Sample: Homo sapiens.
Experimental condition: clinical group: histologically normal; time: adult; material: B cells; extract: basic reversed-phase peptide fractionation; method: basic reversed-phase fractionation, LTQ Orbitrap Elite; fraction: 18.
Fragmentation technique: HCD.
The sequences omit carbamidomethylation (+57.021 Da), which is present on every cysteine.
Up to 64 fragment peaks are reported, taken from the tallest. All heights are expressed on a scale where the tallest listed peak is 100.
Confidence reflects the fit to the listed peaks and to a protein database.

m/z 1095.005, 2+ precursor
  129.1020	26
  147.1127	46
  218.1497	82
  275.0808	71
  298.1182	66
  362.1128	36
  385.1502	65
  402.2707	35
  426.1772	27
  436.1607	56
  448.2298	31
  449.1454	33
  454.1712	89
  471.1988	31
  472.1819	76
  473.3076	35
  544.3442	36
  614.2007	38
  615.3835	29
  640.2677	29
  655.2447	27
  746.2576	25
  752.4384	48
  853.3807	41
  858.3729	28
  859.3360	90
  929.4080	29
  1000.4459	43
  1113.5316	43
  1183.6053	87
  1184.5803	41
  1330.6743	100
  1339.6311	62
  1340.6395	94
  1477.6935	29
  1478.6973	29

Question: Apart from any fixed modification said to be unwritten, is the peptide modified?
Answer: Yes, namely cyclisation to pyroglutamate on the N-terminus.

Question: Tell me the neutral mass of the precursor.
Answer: From (m/z − 1.00728) × 2 we get 2187.995 Da.

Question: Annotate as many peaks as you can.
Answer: 147.1127: y1+ +K, 218.1497: y2+ +A, 402.2707: y4+ +AI, 473.3076: y5+ +A, 544.3442: y6+ +A, 615.3835: y7+ +A, 752.4384: y8+ +H, 1183.6053: y12+, 1330.6743: y13+ +F, 298.1182: b2+ +[Gln->pyro-Glu]-QW, 385.1502: b3+ +S, 472.1819: b4+ +S, 746.2576: b6+ +CN, 859.3360: b7+ +I, 129.1020: y1-H2O+, 454.1712: b4-H2O+, 614.2007: b5-H2O+, 275.0808: internal-CN, 362.1128: internal-SCN, 449.1454: internal-SSCN

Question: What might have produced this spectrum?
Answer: [Gln->pyro-Glu]-QWSSCNIFSTQDHAAAAIAK
Posterior probability: 0.99

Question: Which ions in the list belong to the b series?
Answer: b2, b3, b4, b6 and b7.

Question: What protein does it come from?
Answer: Adenosylhomocysteinase (AHCY, P23526), residues 75 to 94.

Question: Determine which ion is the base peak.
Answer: m/z 1330.6743 = y13+; the last 13 residues (FSTQDHAAAAIAK), charge 1+.